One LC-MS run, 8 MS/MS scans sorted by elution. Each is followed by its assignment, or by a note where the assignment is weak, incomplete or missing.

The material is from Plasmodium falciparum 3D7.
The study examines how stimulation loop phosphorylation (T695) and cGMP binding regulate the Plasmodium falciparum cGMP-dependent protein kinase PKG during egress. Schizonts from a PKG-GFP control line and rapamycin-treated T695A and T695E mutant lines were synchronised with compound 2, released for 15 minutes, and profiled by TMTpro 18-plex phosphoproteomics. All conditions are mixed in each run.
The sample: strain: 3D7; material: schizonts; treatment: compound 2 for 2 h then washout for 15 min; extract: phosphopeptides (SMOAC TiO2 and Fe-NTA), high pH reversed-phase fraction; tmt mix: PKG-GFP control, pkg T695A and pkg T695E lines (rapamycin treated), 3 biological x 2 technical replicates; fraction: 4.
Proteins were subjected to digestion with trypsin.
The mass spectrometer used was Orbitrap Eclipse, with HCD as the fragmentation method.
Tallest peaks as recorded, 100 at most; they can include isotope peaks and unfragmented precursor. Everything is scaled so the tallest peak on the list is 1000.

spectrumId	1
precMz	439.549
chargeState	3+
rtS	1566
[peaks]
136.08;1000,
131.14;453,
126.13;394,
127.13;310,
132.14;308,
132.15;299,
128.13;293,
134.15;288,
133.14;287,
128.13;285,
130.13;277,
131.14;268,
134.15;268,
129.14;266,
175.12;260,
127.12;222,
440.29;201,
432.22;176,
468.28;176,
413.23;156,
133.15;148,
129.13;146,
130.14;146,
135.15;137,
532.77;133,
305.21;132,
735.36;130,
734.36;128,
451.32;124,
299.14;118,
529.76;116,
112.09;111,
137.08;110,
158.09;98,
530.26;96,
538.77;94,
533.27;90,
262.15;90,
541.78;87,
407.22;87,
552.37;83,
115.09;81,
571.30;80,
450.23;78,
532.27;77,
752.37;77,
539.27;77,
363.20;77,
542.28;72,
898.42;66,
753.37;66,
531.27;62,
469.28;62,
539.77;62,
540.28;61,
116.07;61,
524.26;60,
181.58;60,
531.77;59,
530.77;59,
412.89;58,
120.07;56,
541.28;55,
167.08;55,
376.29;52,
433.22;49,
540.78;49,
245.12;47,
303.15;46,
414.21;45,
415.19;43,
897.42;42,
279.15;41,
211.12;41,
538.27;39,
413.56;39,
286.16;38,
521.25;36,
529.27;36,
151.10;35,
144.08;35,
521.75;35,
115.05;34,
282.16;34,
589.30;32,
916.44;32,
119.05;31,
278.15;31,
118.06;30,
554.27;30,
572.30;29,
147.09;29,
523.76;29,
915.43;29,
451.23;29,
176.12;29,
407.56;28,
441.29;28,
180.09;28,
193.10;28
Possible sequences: {"[TMTpro]-YYRS[Phospho]TSR": "80%", "[TMTpro]-YYRST[Phospho]SR": "10%", "[TMTpro]-YY[Phospho]RSTSR": "5%"}
Same sequence; the site is what is uncertain.
Fragment annotation, taking the likeliest candidate:
112.09 → immonium R-NH3
126.13 → reporter
127.12 → reporter
127.13 → reporter
128.13 → reporter
128.13 → reporter
129.13 → reporter
129.14 → reporter
130.13 → reporter
130.14 → reporter
131.14 → reporter
131.14 → reporter
132.14 → reporter
132.15 → reporter
133.14 → reporter
133.15 → reporter
134.15 → reporter
134.15 → reporter
135.15 → reporter
136.08 → immonium Y
137.08 → immonium Y iso1
158.09 → y1-NH3+
175.12 → y1+
176.12 → y1+ iso1
245.12 → y2-NH3+
262.15 → y2+
305.21 → tag ion
363.20 → y3+
432.22 → y4-H3PO4+
433.22 → y4-H3PO4+ iso1
468.28 → b1+
469.28 → b1+ iso1

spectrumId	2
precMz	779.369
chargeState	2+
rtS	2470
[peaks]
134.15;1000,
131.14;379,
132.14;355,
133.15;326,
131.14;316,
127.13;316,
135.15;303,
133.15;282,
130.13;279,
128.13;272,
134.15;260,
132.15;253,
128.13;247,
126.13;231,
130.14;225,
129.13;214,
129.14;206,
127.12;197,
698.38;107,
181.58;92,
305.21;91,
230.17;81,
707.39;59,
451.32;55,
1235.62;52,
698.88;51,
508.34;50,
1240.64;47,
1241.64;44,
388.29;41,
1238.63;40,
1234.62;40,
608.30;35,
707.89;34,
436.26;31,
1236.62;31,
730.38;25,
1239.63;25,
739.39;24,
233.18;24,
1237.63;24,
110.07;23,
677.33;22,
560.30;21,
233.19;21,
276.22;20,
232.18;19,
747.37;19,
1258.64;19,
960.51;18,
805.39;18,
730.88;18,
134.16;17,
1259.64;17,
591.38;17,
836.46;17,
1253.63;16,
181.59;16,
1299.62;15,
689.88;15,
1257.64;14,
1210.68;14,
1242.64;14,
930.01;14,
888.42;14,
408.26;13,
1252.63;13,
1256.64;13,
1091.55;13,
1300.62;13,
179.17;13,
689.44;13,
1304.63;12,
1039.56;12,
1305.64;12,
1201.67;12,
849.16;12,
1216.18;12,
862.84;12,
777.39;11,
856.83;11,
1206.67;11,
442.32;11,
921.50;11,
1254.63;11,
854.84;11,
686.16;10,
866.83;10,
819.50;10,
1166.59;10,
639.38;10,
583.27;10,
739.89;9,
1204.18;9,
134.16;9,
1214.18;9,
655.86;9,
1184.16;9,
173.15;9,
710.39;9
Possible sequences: {"[TMTpro]-MGDS[Phospho]QM[Oxidation]GK[TMTpro]": "90%"}
Fragment annotation:
126.13 → reporter
127.12 → reporter
127.13 → reporter
128.13 → reporter
128.13 → reporter
129.13 → reporter
129.14 → reporter
130.13 → reporter
130.14 → reporter
131.14 → reporter
131.14 → reporter
132.14 → reporter
132.15 → reporter
133.15 → reporter
133.15 → reporter
134.15 → reporter
134.15 → reporter
134.16 → reporter
134.16 → reporter
135.15 → reporter
305.21 → tag ion
408.26 → a1+
436.26 → b1+
451.32 → y1+
508.34 → y2+
591.38 → y3-CH4SO+
608.30 → b3+
677.33 → b4-H3PO4+
730.38 → parent-H3PO4++
730.88 → parent-H3PO4++ iso1
747.37 → parent-CH4SO++
805.39 → b5-H3PO4+

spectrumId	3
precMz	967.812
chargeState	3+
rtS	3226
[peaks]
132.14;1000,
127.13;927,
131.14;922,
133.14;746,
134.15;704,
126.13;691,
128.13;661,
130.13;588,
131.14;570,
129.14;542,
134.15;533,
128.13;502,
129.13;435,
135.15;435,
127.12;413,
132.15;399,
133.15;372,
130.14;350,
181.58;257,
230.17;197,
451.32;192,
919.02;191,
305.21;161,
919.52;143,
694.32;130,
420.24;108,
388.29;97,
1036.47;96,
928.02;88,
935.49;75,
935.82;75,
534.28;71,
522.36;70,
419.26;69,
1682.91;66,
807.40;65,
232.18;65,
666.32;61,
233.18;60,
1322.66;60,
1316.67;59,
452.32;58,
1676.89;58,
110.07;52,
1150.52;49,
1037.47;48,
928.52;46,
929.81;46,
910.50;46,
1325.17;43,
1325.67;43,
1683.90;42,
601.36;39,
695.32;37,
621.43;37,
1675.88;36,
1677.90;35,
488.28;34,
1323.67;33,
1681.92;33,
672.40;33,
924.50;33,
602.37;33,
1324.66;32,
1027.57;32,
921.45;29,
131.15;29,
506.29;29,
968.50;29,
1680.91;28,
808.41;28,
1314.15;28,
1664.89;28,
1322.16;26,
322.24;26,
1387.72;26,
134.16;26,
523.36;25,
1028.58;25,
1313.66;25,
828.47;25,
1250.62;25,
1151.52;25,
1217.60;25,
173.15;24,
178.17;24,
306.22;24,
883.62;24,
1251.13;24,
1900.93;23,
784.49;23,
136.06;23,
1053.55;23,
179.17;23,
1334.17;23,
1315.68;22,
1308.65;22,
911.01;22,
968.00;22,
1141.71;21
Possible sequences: {"[TMTpro]-DNC[Carbamidomethyl]INDNISES[Phospho]NSGNK[TMTpro]K[TMTpro]": "60%", "[TMTpro]-DNC[Carbamidomethyl]INDNIS[Phospho]ESNSGNK[TMTpro]K[TMTpro]": "35%"}
Same sequence; the site is what is uncertain.
Fragment annotation, taking the likeliest candidate:
126.13 → reporter
127.12 → reporter
127.13 → reporter
128.13 → reporter
128.13 → reporter
129.13 → reporter
129.14 → reporter
130.13 → reporter
130.14 → reporter
131.14 → reporter
131.14 → reporter
131.15 → reporter
132.14 → reporter
132.15 → reporter
133.14 → reporter
133.15 → reporter
134.15 → reporter
134.15 → reporter
134.16 → reporter
135.15 → reporter
305.21 → tag ion
306.22 → tag ion iso1
420.24 → b1+
451.32 → y1+
452.32 → y1+ iso1
506.29 → a2+
534.28 → b2+
666.32 → a3+
694.32 → b3+
695.32 → b3+ iso1
807.40 → b4+
808.41 → b4+ iso1
883.62 → y2+
921.45 → b5+
1036.47 → b6+
1037.47 → b6+ iso1
1141.71 → y5+
1150.52 → b7+
1151.52 → b7+ iso1

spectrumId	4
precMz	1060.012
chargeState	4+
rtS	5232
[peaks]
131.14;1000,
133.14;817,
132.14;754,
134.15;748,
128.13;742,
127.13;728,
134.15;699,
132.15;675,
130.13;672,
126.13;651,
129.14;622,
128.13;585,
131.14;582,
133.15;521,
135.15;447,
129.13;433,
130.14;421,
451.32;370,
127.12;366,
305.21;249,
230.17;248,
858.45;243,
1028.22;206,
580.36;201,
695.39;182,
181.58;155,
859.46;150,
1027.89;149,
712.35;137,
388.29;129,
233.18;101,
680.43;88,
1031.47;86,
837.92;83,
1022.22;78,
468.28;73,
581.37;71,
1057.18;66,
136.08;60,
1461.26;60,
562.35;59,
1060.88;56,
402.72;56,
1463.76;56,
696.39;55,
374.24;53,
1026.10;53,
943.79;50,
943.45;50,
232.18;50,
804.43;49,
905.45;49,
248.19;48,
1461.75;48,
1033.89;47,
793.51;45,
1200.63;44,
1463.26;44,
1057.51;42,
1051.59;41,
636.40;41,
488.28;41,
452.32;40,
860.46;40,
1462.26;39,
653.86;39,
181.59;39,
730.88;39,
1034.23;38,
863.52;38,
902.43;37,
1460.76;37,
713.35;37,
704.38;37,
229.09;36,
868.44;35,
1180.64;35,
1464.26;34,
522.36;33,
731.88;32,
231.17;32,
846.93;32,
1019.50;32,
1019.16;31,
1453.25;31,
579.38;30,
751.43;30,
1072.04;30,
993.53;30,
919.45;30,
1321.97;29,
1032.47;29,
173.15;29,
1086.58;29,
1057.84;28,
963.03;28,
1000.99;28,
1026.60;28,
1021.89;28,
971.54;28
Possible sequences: {"[TMTpro]-YEDSK[TMTpro]NDENYK[TMTpro]NS[Phospho]DDDINNIYDEK[TMTpro]": "75%", "[TMTpro]-YEDSK[TMTpro]NDENY[Phospho]K[TMTpro]NSDDDINNIYDEK[TMTpro]": "10%"}
Same sequence; the site is what is uncertain.
Fragment annotation, taking the likeliest candidate:
126.13 → reporter
127.12 → reporter
127.13 → reporter
128.13 → reporter
128.13 → reporter
129.13 → reporter
129.14 → reporter
130.13 → reporter
130.14 → reporter
131.14 → reporter
131.14 → reporter
132.14 → reporter
132.15 → reporter
133.14 → reporter
133.15 → reporter
134.15 → reporter
134.15 → reporter
135.15 → reporter
136.08 → immonium Y
305.21 → tag ion
451.32 → y1+
452.32 → y1+ iso1
468.28 → b1+
562.35 → y2-H2O+
580.36 → y2+
581.37 → y2+ iso1
695.39 → y3+
696.39 → y3+ iso1
712.35 → b3+
713.35 → b3+ iso1
730.88 → b7++
858.45 → y4+
859.46 → y4+ iso1
860.46 → y4+ iso2
971.54 → y5+
1460.76 → b7+
1461.75 → b7+ iso1

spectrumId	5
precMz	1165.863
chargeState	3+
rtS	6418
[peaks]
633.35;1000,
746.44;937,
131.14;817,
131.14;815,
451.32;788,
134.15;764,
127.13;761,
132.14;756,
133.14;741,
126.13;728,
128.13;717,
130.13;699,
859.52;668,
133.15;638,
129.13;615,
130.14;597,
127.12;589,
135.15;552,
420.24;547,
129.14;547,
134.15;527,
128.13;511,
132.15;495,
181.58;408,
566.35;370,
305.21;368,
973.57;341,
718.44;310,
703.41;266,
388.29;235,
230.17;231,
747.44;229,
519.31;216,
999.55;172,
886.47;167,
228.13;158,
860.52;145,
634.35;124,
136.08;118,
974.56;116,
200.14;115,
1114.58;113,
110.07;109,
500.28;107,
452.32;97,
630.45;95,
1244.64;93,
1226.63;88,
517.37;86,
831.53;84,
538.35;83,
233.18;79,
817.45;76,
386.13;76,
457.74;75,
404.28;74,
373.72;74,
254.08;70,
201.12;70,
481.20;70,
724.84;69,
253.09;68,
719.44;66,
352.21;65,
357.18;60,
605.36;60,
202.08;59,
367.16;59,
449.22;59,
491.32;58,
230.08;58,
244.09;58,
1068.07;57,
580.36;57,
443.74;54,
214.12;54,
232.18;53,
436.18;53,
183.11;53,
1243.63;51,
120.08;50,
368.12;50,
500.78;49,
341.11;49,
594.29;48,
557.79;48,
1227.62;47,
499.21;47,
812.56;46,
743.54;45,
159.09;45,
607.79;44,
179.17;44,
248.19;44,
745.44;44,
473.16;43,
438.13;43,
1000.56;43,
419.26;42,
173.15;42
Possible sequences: {"[TMTpro]-DVNLINSS[Phospho]DINLEDNNEDIS[Phospho]NHDK[TMTpro]": "55%", "[TMTpro]-DVNLINS[Phospho]SDINLEDNNEDIS[Phospho]NHDK[TMTpro]": "45%"}
Same sequence; the site is what is uncertain.
Fragment annotation, taking the likeliest candidate:
110.07 → immonium H
126.13 → reporter
127.12 → reporter
127.13 → reporter
128.13 → reporter
128.13 → reporter
129.13 → reporter
129.14 → reporter
130.13 → reporter
130.14 → reporter
131.14 → reporter
131.14 → reporter
132.14 → reporter
132.15 → reporter
133.14 → reporter
133.15 → reporter
134.15 → reporter
134.15 → reporter
135.15 → reporter
200.14 → int. NL-CO
202.08 → int. NS
214.12 → int. VN
228.13 → int. NL
230.08 → int. DN
244.09 → int. NE
253.09 → int. HD
305.21 → tag ion
352.21 → y3++
357.18 → int. NLE
420.24 → b1+
443.74 → y5-H3PO4++
451.32 → y1+
452.32 → y1+ iso1
473.16 → int. EDNN
491.32 → a2+
500.28 → y6-H3PO4++
500.78 → y6-H3PO4++ iso1
519.31 → b2+
557.79 → y7-H3PO4++
566.35 → y2+
605.36 → a3+
633.35 → b3+
634.35 → b3+ iso1
703.41 → y3+
718.44 → a4+
719.44 → a4+ iso1
746.44 → b4+
747.44 → b4+ iso1
817.45 → y4+
831.53 → a5+
859.52 → b5+
860.52 → b5+ iso1
886.47 → y5-H3PO4+
973.57 → b6+
974.56 → b6+ iso1
999.55 → y6-H3PO4+
1000.56 → y6-H3PO4+ iso1
1114.58 → y7-H3PO4+
1243.63 → y8-H3PO4+
1244.64 → b9-H3PO4+

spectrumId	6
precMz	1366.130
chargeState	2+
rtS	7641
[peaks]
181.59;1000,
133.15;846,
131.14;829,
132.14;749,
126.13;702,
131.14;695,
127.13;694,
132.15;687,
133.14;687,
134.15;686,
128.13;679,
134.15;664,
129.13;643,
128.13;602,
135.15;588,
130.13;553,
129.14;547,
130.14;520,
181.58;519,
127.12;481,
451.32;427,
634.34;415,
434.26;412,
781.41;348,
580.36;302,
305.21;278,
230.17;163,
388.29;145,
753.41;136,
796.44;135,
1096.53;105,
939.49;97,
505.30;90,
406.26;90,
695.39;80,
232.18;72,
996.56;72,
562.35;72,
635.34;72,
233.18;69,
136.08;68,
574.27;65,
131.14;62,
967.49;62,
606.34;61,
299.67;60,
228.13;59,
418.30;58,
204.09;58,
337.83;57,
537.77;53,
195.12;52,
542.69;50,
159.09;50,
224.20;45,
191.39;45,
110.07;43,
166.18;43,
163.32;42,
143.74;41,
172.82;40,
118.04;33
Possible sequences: {"[TMTpro]-EAEFWELDES[Phospho]DSLTDEK[TMTpro]": "95%"}
Fragment annotation:
126.13 → reporter
127.12 → reporter
127.13 → reporter
128.13 → reporter
128.13 → reporter
129.13 → reporter
129.14 → reporter
130.13 → reporter
130.14 → reporter
131.14 → reporter
131.14 → reporter
131.14 → reporter
132.14 → reporter
132.15 → reporter
133.14 → reporter
133.15 → reporter
134.15 → reporter
134.15 → reporter
135.15 → reporter
159.09 → immonium W
305.21 → tag ion
406.26 → a1+
434.26 → b1+
451.32 → y1+
505.30 → b2+
562.35 → y2-H2O+
580.36 → y2+
606.34 → a3+
634.34 → b3+
635.34 → b3+ iso1
695.39 → y3+
753.41 → a4+
781.41 → b4+
796.44 → y4+
939.49 → a5+
967.49 → b5+
996.56 → y6+
1096.53 → b6+

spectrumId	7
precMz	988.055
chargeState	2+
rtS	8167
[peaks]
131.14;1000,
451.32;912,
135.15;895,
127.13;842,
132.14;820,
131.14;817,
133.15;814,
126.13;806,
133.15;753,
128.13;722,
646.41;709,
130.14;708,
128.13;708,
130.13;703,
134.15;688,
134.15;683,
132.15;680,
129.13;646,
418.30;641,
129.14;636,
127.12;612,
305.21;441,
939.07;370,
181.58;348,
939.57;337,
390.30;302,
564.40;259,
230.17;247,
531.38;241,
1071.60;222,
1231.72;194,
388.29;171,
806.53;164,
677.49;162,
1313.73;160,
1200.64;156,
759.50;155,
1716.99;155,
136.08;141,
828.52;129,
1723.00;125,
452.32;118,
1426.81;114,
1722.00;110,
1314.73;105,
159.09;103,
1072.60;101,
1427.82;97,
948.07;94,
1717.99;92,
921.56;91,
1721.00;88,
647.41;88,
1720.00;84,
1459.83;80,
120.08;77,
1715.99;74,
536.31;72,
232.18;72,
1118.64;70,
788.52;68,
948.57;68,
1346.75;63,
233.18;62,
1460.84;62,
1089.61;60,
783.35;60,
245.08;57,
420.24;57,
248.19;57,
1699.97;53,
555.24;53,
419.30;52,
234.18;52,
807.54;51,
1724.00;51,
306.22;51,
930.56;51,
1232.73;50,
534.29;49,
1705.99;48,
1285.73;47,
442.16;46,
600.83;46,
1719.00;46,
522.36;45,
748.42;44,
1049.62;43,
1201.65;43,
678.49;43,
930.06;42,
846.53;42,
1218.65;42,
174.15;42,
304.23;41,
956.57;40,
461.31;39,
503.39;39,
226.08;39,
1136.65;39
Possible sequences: {"[TMTpro]-LLDLS[Phospho]QDELIK[TMTpro]": "99%"}
Fragment annotation:
126.13 → reporter
127.12 → reporter
127.13 → reporter
128.13 → reporter
128.13 → reporter
129.13 → reporter
129.14 → reporter
130.13 → reporter
130.14 → reporter
131.14 → reporter
131.14 → reporter
132.14 → reporter
132.15 → reporter
133.15 → reporter
133.15 → reporter
134.15 → reporter
134.15 → reporter
135.15 → reporter
245.08 → int. DE
305.21 → tag ion
306.22 → tag ion iso1
390.30 → a1+
418.30 → b1+
419.30 → b1+ iso1
451.32 → y1+
452.32 → y1+ iso1
503.39 → a2+
531.38 → b2+
564.40 → y2+
646.41 → b3+
647.41 → b3+ iso1
677.49 → y3+
678.49 → y3+ iso1
759.50 → b4+
788.52 → y4-H2O+
806.53 → y4+
807.54 → y4+ iso1
828.52 → b5-H3PO4+
921.56 → y5+
939.07 → parent-H3PO4++
939.57 → parent-H3PO4++ iso1
956.57 → b6-H3PO4+
1049.62 → y6+
1071.60 → b7-H3PO4+
1072.60 → b7-H3PO4+ iso1
1118.64 → y7-H3PO4+
1200.64 → b8-H3PO4+
1201.65 → b8-H3PO4+ iso1
1231.72 → y8-H3PO4+
1232.73 → y8-H3PO4+ iso1
1313.73 → b9-H3PO4+
1314.73 → b9-H3PO4+ iso1
1346.75 → y9-H3PO4+
1426.81 → b10-H3PO4+
1427.82 → b10-H3PO4+ iso1
1459.83 → y10-H3PO4+
1460.84 → y10-H3PO4+ iso1

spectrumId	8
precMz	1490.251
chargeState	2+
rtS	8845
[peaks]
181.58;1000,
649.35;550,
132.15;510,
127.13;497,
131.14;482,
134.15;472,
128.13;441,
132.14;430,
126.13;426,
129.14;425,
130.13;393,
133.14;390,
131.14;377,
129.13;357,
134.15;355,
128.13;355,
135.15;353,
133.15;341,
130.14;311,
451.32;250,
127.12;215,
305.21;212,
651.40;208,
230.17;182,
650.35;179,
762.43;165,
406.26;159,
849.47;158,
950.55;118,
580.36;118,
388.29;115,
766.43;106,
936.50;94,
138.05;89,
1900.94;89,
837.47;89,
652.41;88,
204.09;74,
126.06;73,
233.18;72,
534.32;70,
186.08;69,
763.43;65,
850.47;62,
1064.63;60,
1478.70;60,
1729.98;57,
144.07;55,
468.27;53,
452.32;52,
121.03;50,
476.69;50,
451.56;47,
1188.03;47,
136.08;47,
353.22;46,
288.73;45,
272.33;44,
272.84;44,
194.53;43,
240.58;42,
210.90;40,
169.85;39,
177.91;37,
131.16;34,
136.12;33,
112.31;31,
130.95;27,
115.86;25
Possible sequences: {"[TMTpro]-TQDISSIS[Phospho]DEDIDIILADAEK[TMTpro]": "95%"}
Fragment annotation:
126.13 → reporter
127.12 → reporter
127.13 → reporter
128.13 → reporter
128.13 → reporter
129.13 → reporter
129.14 → reporter
130.13 → reporter
130.14 → reporter
131.14 → reporter
131.14 → reporter
132.14 → reporter
132.15 → reporter
133.14 → reporter
133.15 → reporter
134.15 → reporter
134.15 → reporter
135.15 → reporter
305.21 → tag ion
406.26 → b1+
451.32 → y1+
452.32 → y1+ iso1
534.32 → b2+
580.36 → y2+
649.35 → b3+
650.35 → b3+ iso1
651.40 → y3+
652.41 → y3+ iso1
762.43 → b4+
763.43 → b4+ iso1
766.43 → y4+
837.47 → y5+
849.47 → b5+
850.47 → b5+ iso1
936.50 → b6+
950.55 → y6+